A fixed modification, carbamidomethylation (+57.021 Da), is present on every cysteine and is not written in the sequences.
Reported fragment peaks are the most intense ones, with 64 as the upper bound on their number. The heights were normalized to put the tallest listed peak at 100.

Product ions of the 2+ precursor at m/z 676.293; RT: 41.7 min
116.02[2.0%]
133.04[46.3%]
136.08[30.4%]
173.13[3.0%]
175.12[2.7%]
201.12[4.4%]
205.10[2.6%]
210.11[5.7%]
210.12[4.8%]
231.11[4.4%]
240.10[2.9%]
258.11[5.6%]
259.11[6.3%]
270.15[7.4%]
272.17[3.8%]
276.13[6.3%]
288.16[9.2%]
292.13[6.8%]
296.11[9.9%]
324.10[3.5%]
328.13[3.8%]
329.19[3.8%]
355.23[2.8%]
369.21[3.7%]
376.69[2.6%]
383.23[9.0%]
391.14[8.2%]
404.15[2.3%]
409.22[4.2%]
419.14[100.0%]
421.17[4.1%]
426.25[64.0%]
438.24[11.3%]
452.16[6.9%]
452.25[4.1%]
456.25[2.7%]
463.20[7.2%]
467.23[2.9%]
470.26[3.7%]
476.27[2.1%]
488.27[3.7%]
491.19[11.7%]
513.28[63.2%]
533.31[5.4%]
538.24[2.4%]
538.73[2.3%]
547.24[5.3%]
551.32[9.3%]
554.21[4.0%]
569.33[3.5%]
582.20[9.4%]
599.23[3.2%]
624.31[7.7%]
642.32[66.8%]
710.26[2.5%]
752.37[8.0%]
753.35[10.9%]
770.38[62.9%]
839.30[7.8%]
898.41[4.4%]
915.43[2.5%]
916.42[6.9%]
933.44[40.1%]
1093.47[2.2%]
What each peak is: 133.04 is immonium C(cam), 136.08 is immonium Y, 175.12 is y1, 231.11 is a2, 240.10 is internal QE-H2O, 258.11 is internal QE, 259.11 is b2, 272.17 is y2, 292.13 is internal YQ, 296.11 is internal CY-CO, 324.10 is internal CY, 329.19 is y3, 376.69 is y7-H2O++, 391.14 is a3, 409.22 is y4-NH3, 419.14 is b3, 421.17 is internal YQE, 426.25 is y4, 452.16 is internal CYQ, 467.23 is y8++, 513.28 is y5, 538.24 is y9-H2O++, 538.73 is y9-NH3++, 547.24 is y9++, 554.21 is a4, 582.20 is b4, 599.23 is internal FCYQ, 624.31 is y6-H2O, 642.32 is y6, 710.26 is b5, 752.37 is y7-H2O, 753.35 is y7-NH3, 770.38 is y7, 839.30 is b6, 915.43 is y8-H2O, 916.42 is y8-NH3, 933.44 is y8, 1093.47 is y9
Possible identities: {"[Gln->pyro-Glu]-QFCYQESPGPR": "near certain"}
PTMs: cyclisation to pyroglutamate on the N-terminus
Bonds covered: 9 of 10
Precursor neutral mass: 1350.571 Da

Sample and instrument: The sample originates from Homo sapiens. Conditions of this sample: strain: U2OS; material: cells; method: Q Exactive HF; fraction: F2. enzyme=trypsin. Frag. method: HCD.